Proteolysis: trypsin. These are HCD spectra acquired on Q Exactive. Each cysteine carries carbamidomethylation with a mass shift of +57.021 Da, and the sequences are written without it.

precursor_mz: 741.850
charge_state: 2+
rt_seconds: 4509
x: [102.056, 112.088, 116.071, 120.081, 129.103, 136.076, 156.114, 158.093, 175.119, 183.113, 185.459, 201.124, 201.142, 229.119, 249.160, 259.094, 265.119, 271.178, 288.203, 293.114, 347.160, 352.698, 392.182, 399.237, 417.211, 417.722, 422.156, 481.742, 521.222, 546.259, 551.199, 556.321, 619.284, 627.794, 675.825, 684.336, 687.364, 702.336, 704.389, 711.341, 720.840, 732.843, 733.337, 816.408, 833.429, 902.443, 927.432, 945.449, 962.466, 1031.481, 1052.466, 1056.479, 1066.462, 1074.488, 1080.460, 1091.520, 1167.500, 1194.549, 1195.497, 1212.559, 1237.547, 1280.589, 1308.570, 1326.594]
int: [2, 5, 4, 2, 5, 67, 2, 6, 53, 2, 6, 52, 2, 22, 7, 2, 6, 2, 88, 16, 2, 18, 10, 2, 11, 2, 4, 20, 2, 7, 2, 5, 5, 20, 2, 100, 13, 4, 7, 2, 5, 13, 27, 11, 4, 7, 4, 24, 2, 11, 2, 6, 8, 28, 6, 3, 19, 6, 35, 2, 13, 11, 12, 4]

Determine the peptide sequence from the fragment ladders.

The precursor has m/z 741.850 and charge 2+, which gives a neutral mass of 1481.685 Da.

Reading from the C-terminal end, the y series starts at water plus a proton (19.018):
y1 175.119: +156.101 = R
y2 288.203: +113.084 = L/I
y 704.389: +416.186 = a gap that this step does not resolve
y 833.429: +129.040 = E
y 962.466: +129.037 = E
y 1091.520: +129.054 = E
Last y ion to MH+: 391.17 = a gap that this step does not resolve

b ions, from the N-terminus, starting at a proton (1.007):
b2 229.119: +228.112 = a mass that would fit D + L/I, or E + V, or M + P
b3 392.182: +163.063 = Y
b4 521.222: +129.040 = E
b 1066.462: +545.240 = a gap that this step does not resolve
b 1195.497: +129.035 = E
b 1308.570: +113.073 = L/I
Whole peptide (MH+, less water) minus the last b ion: 156.11 = R

Across the two ladders, b 1066.462 to the complement of y 704.389: 287.15 = a mass that would fit M + R

The steps fix {228.112}YEEE{287.15}ELR, where a mass stands for residues that they leave open. L is written for L/I.

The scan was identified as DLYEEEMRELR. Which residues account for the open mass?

228.112 Da is DL, whose residues add up to 228.111.
287.15 Da is MR, whose residues add up to 287.142.
Whole peptide: calculated 1481.682 Da, measured 1481.685.

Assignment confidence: very strong
What each peak is:
102.056 → immonium E
112.088 → immonium R-17
136.076 → immonium Y
158.093 → y1-17
175.119 → y1
201.124 → a2
229.119 → b2
259.094 → int EE
265.119 → int YE-28
271.178 → y2-17
288.203 → y2
293.114 → int YE
352.698 → y5(2+)
392.182 → b3
399.237 → y3-18
422.156 → int YEE
481.742 → y7(2+)
521.222 → b4
546.259 → y8(2+)
551.199 → int YEEE
556.321 → y4-17
619.284 → y9-17(2+)
627.794 → y9(2+)
675.825 → y10-17(2+)
684.336 → y10(2+)
687.364 → y5-17
704.389 → y5
732.843 → prec-18(2+)
733.337 → prec-17(2+)
816.408 → y6-17
833.429 → y6
945.449 → y7-17
962.466 → y7
1066.462 → b8
1074.488 → y8-17
1091.520 → y8
1167.500 → a9
1195.497 → b9
1237.547 → y9-17
1280.589 → a10
1308.570 → b10